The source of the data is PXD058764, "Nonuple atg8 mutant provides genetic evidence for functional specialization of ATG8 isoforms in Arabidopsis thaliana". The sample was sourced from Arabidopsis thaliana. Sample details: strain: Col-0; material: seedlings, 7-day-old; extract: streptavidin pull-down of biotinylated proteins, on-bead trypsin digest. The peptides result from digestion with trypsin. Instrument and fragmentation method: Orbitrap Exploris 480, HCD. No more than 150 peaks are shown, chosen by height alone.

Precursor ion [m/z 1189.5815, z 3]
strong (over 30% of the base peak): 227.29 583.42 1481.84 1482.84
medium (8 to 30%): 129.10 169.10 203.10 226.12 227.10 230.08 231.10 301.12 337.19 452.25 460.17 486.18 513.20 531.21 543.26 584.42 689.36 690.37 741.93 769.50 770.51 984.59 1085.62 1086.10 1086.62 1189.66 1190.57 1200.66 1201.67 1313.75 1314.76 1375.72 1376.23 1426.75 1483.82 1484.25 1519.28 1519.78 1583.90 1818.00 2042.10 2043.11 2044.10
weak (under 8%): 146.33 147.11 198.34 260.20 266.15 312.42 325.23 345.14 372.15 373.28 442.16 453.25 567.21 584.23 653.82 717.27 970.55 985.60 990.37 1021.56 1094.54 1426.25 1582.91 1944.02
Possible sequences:
* TENDAADTGDYMIKPQSFTPAIDTSQWPILLK (prob. 0.99)
Mods: none
Molecular formula: C159H244N38O53S
Precursor error: -1.7 ppm
Matched intensity: 49%
Precursor neutral mass: 3565.723 Da
Fragment matches:
147.11 y1
260.20 y2
373.28 y3
583.42 y5
769.50 y6
984.59 y8
1200.66 y10
1313.75 y11
1481.84 y13
2042.10 y18
1021.56 y18++
231.10 b2
345.14 b3
460.17 b4
531.21 b5
717.27 b7
990.37 b10
129.10 y1-H2O
442.16 b4-H2O
513.20 b5-H2O
584.23 b6-H2O
203.10 a2
301.12 NDA internal
372.15 NDAA internal
584.42 y5 iso1
770.51 y6 iso1
985.60 y8 iso1
1201.67 y10 iso1
1314.76 y11 iso1
1482.84 y13 iso1
2043.11 y18 iso1
2044.10 y18 iso2